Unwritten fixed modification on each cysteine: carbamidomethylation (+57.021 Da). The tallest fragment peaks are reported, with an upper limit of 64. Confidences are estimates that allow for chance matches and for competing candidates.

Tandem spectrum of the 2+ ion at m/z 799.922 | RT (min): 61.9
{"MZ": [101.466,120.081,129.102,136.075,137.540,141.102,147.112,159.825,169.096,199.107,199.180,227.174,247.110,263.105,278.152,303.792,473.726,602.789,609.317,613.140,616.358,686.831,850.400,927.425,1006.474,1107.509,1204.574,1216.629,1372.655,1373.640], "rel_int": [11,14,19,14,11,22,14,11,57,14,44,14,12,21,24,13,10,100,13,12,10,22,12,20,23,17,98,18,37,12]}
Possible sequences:
* LIPAPTLEEELDMK | 90%
PTMs: none
Elemental formula: C71H119N15O24S
Calculated mass: 1597.8273 Da
Intensity explained: 72%
Bond coverage: 6 of 13
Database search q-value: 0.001
Precursor neutral mass: 1597.829 Da
Order taken from the database: P3-A4, L7-D12
Assigned peaks: y1-H2O (129.10), PA-CO internal (141.10), y1 (147.11), PA internal (169.10), PT internal (199.11), a2 (199.18), b2 (227.17), y2 (278.15), y10++ (602.79), PAPTLE internal (609.32), y12++ (686.83), y8 (1006.47), y9 (1107.51), y10 (1204.57), y12 (1372.66)

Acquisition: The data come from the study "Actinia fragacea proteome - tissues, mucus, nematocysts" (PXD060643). Source species: Actinia fragacea. The sample was digested using trypsin. Data were collected on Q Exactive HF.